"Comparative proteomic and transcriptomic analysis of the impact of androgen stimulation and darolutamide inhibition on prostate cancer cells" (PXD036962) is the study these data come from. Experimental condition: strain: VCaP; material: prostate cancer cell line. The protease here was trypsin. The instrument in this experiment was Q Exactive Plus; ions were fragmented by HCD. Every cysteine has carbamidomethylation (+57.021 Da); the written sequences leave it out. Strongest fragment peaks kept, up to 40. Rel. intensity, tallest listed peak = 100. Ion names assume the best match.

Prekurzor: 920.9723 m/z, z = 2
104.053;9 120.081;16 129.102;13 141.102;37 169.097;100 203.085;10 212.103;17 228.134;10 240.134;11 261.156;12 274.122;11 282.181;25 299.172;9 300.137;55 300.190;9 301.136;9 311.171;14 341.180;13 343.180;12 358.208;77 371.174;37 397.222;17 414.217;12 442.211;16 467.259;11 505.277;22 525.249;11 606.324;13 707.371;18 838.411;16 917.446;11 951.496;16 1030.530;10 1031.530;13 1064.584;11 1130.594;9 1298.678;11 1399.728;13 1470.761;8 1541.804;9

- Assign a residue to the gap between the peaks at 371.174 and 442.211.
  Observed difference: 71.037. Matching residue: alanine (A). Residue mass: 71.037.

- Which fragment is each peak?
    169.10 b2
  358.21 y3
  300.14 b3
  371.17 b4
  141.10 a2
  505.28 y4
  707.37 y6
  212.10 int. PN
  951.50 y8
  838.41 y7
  120.08 imm F
  442.21 b5
  606.32 y5
  1399.73 y12
  129.10 y1-H2O
  341.18 y3-NH3
  261.16 y2
  343.18 a4
  414.22 a5
  1298.68 y11
  274.12 int. AMA
  525.25 b6-H2O
  1064.58 y9
  203.09 int. AM
  104.05 imm M
  1541.80 y14
  1470.76 y13

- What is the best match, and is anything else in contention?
  1. PAMAATSFILMTTFPNK: secure, 99%

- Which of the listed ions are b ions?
  b2, b3, b4 and b5.

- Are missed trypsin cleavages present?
  Zero.

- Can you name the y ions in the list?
  y2, y3, y4, y5, y6, y7, y8, y9, y11, y12, y13 and y14.

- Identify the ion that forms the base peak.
  m/z: 169.097 | Ion: b2 | Description: the first 2 residues (PA), charge 1+